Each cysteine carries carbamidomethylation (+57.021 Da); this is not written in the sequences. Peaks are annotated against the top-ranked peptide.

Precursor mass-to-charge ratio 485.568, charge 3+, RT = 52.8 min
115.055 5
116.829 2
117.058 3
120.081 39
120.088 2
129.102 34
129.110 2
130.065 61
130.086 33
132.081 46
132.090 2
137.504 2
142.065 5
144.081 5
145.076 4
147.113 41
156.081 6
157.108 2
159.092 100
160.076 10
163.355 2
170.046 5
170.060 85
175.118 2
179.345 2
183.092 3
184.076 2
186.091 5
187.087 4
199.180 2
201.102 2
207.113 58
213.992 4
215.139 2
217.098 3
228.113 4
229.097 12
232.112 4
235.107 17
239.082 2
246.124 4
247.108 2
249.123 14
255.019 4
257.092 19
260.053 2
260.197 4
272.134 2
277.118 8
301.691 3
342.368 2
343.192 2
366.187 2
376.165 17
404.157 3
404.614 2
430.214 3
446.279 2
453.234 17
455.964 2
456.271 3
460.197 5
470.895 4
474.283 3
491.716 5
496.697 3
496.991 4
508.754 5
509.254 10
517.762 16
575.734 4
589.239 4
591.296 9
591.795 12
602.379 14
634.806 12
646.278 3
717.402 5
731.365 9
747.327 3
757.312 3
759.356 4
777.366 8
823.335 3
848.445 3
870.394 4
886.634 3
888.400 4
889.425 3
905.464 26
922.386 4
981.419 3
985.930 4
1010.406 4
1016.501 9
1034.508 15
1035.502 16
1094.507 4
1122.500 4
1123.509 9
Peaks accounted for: [(147.113, "y1 +K"), (260.197, "y2 +I"), (446.279, "y3 +W"), (602.379, "y4 +R"), (301.691, "y4++"), (717.402, "y5 +D"), (848.445, "y6 +M"), (905.464, "y7 +G"), (453.234, "y7++"), (1034.508, "y8 +E"), (517.762, "y8++"), (591.296, "y9++ +F"), (634.806, "y10++ +S"), (129.102, "y1-H2O"), (130.086, "y1-NH3"), (1016.501, "y8-H2O"), (508.754, "y8-H2O++"), (509.254, "y8-NH3++"), (589.239, "b5-H2O"), (496.697, "b8-NH3++"), (646.278, "b10-NH3++"), (246.124, "a2"), (456.271, "int(RWI)"), (460.197, "int(GMDR)"), (120.081, "imm F"), (159.092, "imm W"), (591.795, "y9++ iso1")]
Proposed peptides:
1. WSFEGMDRWIK - very high, 99%
Formula: C68H95N17O17S
Calculated mass: 1453.6813 Da
Backbone bonds with an ion: 10 of 10
Residues whose order the peaks leave open: none

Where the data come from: Sample origin: Homo sapiens. The peptides come from proteins digested with trypsin. Ion dissociation was performed by HCD.